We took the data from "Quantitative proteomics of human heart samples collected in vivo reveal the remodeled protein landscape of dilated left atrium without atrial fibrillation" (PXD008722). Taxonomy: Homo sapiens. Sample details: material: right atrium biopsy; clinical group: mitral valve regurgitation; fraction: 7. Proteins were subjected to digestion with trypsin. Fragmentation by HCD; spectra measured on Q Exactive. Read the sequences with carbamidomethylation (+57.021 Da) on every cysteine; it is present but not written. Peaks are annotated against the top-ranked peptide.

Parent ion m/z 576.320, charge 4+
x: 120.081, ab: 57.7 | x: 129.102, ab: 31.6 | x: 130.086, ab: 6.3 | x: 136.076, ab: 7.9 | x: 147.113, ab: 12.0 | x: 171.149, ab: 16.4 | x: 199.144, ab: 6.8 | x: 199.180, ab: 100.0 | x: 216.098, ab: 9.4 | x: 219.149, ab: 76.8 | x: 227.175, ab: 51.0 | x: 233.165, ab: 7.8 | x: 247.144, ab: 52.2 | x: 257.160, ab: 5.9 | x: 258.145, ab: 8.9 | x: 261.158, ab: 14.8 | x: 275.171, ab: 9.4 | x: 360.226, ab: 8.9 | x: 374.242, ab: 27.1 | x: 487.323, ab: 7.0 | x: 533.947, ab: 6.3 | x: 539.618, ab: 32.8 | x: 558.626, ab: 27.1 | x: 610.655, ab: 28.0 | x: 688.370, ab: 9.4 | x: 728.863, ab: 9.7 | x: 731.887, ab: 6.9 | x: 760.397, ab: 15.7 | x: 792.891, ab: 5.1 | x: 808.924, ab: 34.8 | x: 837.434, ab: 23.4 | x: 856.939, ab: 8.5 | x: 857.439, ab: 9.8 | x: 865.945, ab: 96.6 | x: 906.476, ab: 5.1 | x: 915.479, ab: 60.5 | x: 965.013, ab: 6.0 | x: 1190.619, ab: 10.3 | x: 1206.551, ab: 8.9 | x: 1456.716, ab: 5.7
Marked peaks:
120.08	F immonium
129.10	y1-H2O
130.09	y1-NH3
147.11	y1
171.15	int(VV-CO)
199.14	int(VV)
199.18	a2
219.15	int(FV-CO)
227.18	b2
233.17	int(IF-CO)
247.14	int(FV)
257.16	y2-H2O
258.15	y2-NH3
261.16	int(IF)
275.17	y2
360.23	int(IFV)
374.24	b3
487.32	y4
539.62	y15 3+
558.63	y16 3+
610.66	y18 3+
688.37	y12 2+
731.89	y13 2+
760.40	y14 2+
808.92	y15 2+
837.43	y16 2+
856.94	y17-H2O 2+
857.44	y17-NH3 2+
865.95	y17 2+
906.48	y18-H2O 2+
915.48	y18 2+
965.01	b19 2+
1190.62	y10
Putative IDs:
1) IIFVVGGPGSGKGTQCEKIVQK | 99%
Mods: only the fixed ones
Calculated mass: 2301.2515 Da
Bonds covered: 14 of 21
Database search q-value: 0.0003
Residues whose order the peaks leave open: G11-K12, G13-K18